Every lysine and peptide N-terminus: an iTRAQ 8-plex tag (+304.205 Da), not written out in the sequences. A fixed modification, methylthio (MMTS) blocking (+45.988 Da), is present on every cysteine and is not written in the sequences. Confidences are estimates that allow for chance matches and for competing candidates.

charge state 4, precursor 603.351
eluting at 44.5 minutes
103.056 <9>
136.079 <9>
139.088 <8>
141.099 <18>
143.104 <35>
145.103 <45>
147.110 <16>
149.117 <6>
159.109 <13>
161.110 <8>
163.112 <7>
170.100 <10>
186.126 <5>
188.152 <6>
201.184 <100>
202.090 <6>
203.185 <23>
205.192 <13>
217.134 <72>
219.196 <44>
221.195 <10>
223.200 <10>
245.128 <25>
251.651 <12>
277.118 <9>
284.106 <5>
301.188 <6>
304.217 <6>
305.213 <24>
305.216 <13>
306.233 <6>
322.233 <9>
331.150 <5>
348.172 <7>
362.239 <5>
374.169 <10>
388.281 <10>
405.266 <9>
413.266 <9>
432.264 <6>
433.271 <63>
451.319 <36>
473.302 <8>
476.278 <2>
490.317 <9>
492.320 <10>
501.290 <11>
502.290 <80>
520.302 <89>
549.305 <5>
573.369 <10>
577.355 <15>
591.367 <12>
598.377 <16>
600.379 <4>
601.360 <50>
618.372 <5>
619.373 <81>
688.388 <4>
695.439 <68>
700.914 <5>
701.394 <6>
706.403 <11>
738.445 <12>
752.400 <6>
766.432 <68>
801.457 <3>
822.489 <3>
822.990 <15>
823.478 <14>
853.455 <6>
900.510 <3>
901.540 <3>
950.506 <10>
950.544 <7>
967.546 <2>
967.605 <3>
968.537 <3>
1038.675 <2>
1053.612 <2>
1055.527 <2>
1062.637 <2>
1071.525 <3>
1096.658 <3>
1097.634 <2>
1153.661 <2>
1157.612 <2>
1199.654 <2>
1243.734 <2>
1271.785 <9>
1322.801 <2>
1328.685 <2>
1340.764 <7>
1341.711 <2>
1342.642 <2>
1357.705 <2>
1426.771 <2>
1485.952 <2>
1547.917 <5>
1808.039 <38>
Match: QSVFPFESGKPFK (very strong, 99%)
Molecular formula: C93[13C]21H176N25[15N]3O28; Calculated mass: 2409.3824 Da; Intensity explained: 44%; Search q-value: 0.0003; Precursor neutral mass: 2409.375 Da; Stretches of unproven order: S8-K10
Ions assigned: whole tag 305.213; int(PFE) 374.169; b1 433.271; y1 451.319; b2-H2O 502.290; b2 520.302; a3 591.367; y2 598.377; b3-H2O 601.360; b3 619.373; y3 695.439; y7²⁺ 700.914; int(ESGK) 706.403; a4 738.445; b4 766.432; y9²⁺ 822.990; y6 1271.785; y8 1547.917

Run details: Source organism: Homo sapiens. Digestion enzyme: trypsin. Measured on TripleTOF 5600.